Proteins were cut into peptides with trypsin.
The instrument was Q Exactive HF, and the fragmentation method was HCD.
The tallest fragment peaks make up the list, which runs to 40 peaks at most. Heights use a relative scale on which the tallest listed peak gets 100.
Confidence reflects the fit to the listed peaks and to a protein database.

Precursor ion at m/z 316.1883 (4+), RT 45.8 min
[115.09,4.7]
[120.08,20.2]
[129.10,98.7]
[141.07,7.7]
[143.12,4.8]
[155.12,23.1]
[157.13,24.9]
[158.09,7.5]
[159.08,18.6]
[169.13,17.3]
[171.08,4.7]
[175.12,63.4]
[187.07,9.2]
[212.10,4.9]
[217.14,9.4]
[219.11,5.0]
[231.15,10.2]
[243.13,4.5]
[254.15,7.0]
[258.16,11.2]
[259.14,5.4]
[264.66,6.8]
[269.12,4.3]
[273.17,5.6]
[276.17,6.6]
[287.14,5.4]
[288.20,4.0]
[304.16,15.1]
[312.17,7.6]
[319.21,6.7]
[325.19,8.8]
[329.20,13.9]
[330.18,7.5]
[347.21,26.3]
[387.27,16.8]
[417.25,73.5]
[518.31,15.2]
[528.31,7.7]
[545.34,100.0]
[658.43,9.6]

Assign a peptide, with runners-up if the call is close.
1. KFAADAIKLER (99%)

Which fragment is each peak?
120.08: immonium F; 158.09: y1-NH3; 159.08: int AD-CO; 175.12: y1; 187.07: int AD; 219.11: int FA; 243.13: int LE; 258.16: b2-H2O; 259.14: b2-NH3; 264.66: y4-NH3²⁺; 273.17: y4²⁺; 276.17: b2; 287.14: y2-NH3; 304.16: y2; 319.21: a3; 329.20: b3-H2O; 330.18: b3-NH3; 347.21: b3; 417.25: y3; 528.31: y4-NH3; 545.34: y4; 658.43: y5

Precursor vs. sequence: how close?
Against the calculated m/z of 316.1870, the error is +4.0 ppm.

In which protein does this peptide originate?
Transaldolase (Taldo1, Q93092), residues 314 to 324.